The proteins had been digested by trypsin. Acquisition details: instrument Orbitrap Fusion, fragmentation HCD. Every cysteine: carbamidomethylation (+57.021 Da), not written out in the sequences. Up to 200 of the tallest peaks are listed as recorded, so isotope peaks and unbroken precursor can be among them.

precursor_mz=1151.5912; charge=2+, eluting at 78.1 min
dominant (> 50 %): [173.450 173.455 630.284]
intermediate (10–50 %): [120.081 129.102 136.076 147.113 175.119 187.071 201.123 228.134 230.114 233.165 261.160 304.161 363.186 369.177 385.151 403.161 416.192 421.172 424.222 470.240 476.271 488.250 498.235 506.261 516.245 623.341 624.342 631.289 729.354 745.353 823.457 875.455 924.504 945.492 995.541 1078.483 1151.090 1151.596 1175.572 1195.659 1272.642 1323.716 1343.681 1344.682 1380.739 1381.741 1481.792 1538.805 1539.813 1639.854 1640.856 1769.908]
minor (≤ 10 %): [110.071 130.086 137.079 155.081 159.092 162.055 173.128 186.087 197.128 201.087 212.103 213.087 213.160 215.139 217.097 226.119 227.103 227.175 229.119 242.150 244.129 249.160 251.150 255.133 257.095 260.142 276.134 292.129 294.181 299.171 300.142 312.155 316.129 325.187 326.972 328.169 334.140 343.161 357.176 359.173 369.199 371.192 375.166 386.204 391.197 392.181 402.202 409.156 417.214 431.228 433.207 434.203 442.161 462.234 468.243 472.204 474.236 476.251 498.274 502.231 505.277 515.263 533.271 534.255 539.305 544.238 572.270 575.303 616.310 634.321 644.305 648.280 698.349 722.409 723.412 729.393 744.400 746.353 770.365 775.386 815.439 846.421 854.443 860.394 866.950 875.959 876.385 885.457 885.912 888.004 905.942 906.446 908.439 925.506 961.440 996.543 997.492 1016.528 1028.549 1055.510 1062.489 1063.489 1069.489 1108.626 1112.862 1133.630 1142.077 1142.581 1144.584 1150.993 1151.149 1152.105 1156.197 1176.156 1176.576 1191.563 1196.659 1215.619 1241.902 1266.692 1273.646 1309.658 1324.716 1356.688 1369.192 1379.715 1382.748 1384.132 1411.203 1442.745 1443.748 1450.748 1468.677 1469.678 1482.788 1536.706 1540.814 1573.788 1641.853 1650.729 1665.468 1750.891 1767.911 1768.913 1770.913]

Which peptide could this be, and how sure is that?
FGVSAAPVMVAGAGAAVAAEAVEEK
How sure: 99%
Could also be: nothing close

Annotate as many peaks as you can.
ion	m/z
imm. F	120.081
y1-H2O	129.102
y1-NH3	130.086
y1	147.113
b4	391.197
b5	462.234
a6	505.277
b6-H2O	515.263
b6	533.271
y5	575.303
b8	729.393
y7	775.386
y8	846.421
y19++	885.457
y9	945.492
y10	1016.528
y12	1144.584
parent++	1151.596
parent++ isotope	1152.105
b14	1215.619
y14	1272.642
y14 isotope	1273.646
y15	1343.681
y15 isotope	1344.682
y16	1442.745
y16 isotope	1443.748
y17	1573.788
y19	1769.908
y19 isotope	1770.913
Probably mixed in: EGFSIQTGTGGASLATTVFLSEK (2+), giving b2 187.071, b3 334.140, y3 363.186, b4 421.172, y4 476.271, b5 534.255, y5 623.341, y6 722.409, y7 823.457, y8 924.504, y9 995.541, y10 1108.626, y11 1195.659, y12 1266.692, y13 1323.716, y14 1380.739, y15 1481.792, y16 1538.805, y17 1639.854, y18 1767.911